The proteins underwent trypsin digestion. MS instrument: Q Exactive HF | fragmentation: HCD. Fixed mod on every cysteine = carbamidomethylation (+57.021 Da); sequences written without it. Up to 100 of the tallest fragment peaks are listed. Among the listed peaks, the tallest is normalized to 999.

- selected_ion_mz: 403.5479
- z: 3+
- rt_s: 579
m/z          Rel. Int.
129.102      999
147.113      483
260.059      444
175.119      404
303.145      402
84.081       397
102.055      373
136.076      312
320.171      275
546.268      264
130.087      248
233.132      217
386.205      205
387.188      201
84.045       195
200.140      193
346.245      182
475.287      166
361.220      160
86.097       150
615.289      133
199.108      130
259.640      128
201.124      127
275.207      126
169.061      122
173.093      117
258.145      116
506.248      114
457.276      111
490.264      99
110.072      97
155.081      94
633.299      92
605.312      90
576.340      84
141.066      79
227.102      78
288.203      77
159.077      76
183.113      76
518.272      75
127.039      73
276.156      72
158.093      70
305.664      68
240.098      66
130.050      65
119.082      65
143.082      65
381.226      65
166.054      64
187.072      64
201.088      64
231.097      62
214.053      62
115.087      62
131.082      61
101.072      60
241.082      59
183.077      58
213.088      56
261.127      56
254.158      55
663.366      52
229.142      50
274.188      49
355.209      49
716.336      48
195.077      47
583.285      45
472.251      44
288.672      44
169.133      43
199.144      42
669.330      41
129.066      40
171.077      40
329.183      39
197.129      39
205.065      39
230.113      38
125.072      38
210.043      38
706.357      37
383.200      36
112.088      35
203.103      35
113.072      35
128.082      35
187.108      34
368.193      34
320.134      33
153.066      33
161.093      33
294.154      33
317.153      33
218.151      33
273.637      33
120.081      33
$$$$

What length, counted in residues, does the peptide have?
Peptide length = 10 residues.

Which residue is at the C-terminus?
Lysine, written K.

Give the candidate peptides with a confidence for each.
YRPESTEAKK
Confidence: 99%

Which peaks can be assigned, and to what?
y1-H2O 129.102
y1 147.113
b2-NH3 303.145
imm K-NH3 84.081
imm E 102.055
imm Y 136.076
b2 320.171
b4 546.268
y1-NH3 130.087
imm E-H2O 84.045
y3 346.245
y4 475.287
b5-H2O 615.289
y2 275.207
y4-H2O 457.276
b5 633.299
y5 576.340
a4 518.272
y6 663.366
y4-H2O^2+ 229.142
b6-H2O 716.336
y5^2+ 288.672
int EAK 329.183
imm R-NH3 112.088
b5^2+ 317.153
b4^2+ 273.637

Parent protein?
Large ribosomal subunit protein eL8 (rpl-7A, Q966C6, Caenorhabditis elegans), residues 103 to 112.